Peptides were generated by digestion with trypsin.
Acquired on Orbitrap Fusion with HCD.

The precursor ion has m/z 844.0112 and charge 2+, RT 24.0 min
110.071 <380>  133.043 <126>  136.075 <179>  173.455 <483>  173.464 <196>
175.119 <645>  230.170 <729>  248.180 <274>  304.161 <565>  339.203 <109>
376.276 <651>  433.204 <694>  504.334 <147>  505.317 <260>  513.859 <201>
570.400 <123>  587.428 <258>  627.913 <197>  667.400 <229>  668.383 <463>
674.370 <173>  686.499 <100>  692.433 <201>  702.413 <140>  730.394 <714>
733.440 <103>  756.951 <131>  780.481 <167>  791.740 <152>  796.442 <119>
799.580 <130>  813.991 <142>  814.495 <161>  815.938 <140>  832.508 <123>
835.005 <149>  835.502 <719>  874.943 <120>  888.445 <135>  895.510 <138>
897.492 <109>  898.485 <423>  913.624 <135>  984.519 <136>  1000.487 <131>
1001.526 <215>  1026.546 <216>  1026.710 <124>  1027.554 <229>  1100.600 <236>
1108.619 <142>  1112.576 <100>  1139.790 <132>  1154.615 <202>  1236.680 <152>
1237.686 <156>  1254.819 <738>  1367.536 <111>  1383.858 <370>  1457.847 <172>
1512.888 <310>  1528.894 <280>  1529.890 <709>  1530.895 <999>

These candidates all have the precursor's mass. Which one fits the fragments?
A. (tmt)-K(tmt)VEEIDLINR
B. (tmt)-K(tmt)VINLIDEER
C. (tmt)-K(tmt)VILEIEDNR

B fits best. Counting the matched b and y ions gives 7 for A, 20 for B and 9 for C.

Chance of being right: 99%
Annotated peaks:
- y1, 175.119
- tag ion, 230.170
- y2, 304.161
- y3, 433.204
- b5++, 513.859
- b6++, 570.400
- b1, 587.428
- b7++, 627.913
- b2, 686.499
- b8++, 692.433
- b9++, 756.951
- b3, 799.580
- p-H2O++, 835.005
- p-NH3++, 835.502
- y7, 888.445
- b4, 913.624
- y8, 1001.526
- b5, 1026.710
- y9, 1100.600
- b6, 1139.790
- b7, 1254.819
- b8, 1383.858
- b9, 1512.888
Likely also present: (tmt)-LGQSDPAPLQHQMDIYQK(tmt) [z=3] - y1 376.276, y2 504.334, y3 667.400, b5 730.394, y4 780.481, y5 895.510, b7 898.485, y6 1026.546, b9 1108.619, y7 1154.615, b10 1236.680